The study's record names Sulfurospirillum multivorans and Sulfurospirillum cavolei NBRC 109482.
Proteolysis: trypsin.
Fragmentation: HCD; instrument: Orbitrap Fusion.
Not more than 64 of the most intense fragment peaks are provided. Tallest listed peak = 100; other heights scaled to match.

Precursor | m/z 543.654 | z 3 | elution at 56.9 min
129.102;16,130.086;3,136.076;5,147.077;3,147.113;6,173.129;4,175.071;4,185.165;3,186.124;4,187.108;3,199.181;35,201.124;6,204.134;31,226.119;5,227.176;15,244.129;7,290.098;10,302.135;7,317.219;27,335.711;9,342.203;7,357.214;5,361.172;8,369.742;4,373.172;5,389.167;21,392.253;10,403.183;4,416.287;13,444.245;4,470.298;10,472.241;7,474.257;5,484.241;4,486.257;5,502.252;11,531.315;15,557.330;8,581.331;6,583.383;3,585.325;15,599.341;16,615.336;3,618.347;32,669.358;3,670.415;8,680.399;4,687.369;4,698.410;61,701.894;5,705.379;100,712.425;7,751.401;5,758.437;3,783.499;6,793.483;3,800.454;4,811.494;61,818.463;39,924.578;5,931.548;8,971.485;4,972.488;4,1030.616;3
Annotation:
mz,ion
129.102,y1-H2O
130.086,y1-NH3
147.077,internal SS-CO
147.113,y1
173.129,internal LS-CO
175.071,internal SS
186.124,y2-H2O
187.108,y2-NH3
199.181,a2
201.124,internal LS
204.134,y2
227.176,b2
244.129,internal DK
290.098,internal SSD
302.135,internal SDV
317.219,y3
342.203,b3
357.214,internal LDK
373.172,internal DKE
389.167,internal SSDV
403.183,internal LSSD
416.287,y4
470.298,b4
472.241,internal DKEV
486.257,internal LDKE
531.315,y5
581.331,b5-H2O
599.341,b5
618.347,y6
670.415,a6
680.399,b6-H2O
687.369,y7-H2O
698.410,b6
701.894,y13++
705.379,y7
758.437,y14++
783.499,a7
793.483,b7-H2O
800.454,y8-H2O
811.494,b7
818.463,y8
924.578,b8
931.548,y9
1030.616,y10
Call: LLDKEVLLSSDVIGK (99%)
Modified residues: none | Formula: C73H129N17O24 | Theoretical neutral mass: 1627.9396 Da | Share of listed intensity explained: 84% | Bonds covered: 14 of 14 | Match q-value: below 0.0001 | Protein: Phosphoglycerate kinase (pgk, A0AA86DXC1) | Position in protein: 83-97 | Measured neutral mass: 1627.940 Da | Order not fixed by the main ion series: none